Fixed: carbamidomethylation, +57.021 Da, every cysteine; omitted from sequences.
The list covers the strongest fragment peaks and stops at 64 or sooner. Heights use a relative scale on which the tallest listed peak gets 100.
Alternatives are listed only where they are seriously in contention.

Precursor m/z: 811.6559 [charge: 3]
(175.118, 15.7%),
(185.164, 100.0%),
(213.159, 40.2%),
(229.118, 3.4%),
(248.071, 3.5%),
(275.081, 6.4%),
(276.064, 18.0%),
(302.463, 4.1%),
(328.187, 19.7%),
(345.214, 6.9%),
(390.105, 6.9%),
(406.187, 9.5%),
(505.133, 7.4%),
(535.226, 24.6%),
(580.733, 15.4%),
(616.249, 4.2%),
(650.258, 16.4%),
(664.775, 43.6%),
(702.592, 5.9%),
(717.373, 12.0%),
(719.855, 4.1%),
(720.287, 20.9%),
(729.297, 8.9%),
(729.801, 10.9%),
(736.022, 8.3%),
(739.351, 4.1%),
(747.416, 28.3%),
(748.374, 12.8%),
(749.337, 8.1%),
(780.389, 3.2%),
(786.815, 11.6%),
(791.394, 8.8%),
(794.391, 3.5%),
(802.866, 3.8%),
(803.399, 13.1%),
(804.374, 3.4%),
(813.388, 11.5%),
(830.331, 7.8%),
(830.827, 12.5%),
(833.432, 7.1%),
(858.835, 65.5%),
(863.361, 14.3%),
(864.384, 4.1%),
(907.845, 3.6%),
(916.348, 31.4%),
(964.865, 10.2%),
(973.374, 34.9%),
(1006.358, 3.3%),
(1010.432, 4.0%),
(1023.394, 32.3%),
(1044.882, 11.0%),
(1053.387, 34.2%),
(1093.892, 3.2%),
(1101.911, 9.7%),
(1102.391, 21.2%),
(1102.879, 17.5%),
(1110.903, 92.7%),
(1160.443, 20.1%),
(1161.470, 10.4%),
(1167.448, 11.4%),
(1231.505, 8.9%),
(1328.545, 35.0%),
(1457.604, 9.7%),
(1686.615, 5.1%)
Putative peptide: VLDCNDGSDEPAHCNVDECAR - firm
Modifications: only the fixed ones
Chemical formula: C93H145N31O40S3
Theoretical neutral mass: 2431.9427 Da
Precursor error: +1.3 ppm
Intensity explained: 83%
Cleavages seen: 19 of 20
Organism: Nasonia vitripennis
Measured neutral mass: 2431.946 Da
Residues the ladder does not order: C19-A20
Peak annotations:
m/z 185.164: a2
m/z 1110.903: y19^2
m/z 858.835: y15^2
m/z 664.775: y11^2
m/z 213.159: b2
m/z 1328.545: y11
m/z 973.374: y17^2
m/z 1053.387: y18^2
m/z 1023.394: y8
m/z 916.348: y16^2
m/z 535.226: y4
m/z 1102.391: y19-NH3^2
m/z 720.287: y12-H2O^2
m/z 1160.443: y9
m/z 328.187: b3
m/z 276.064: int(DC)
m/z 650.258: y5
m/z 175.118: y1
m/z 580.733: y9^2
m/z 863.361: y7
m/z 830.827: y14^2 isotope
m/z 786.815: y13^2
m/z 1167.448: y20^2
m/z 1044.882: y18-NH3^2
m/z 729.801: y12^2 isotope
m/z 964.865: y17-NH3^2
m/z 1457.604: y12
m/z 1101.911: y19-H2O^2
m/z 406.187: y3
m/z 1231.505: y10
m/z 729.297: y12^2
m/z 749.337: y6
m/z 830.331: y14^2
m/z 505.133: int(DCND)
m/z 390.105: int(DCN)
m/z 275.081: int(CN)
m/z 702.592: y18^3
m/z 616.249: y10^2
m/z 907.845: y16-NH3^2
m/z 248.071: int(DC-CO)
m/z 229.118: int(LD)
m/z 1006.358: y8-NH3

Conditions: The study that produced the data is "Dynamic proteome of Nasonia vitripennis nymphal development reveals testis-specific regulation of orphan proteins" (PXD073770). Sample: Nasonia vitripennis. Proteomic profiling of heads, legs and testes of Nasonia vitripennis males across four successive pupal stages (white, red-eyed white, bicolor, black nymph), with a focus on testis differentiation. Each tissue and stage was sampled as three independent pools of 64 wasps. The protein sample was treated with trypsin for digestion. These spectra were measured on Q Exactive HF.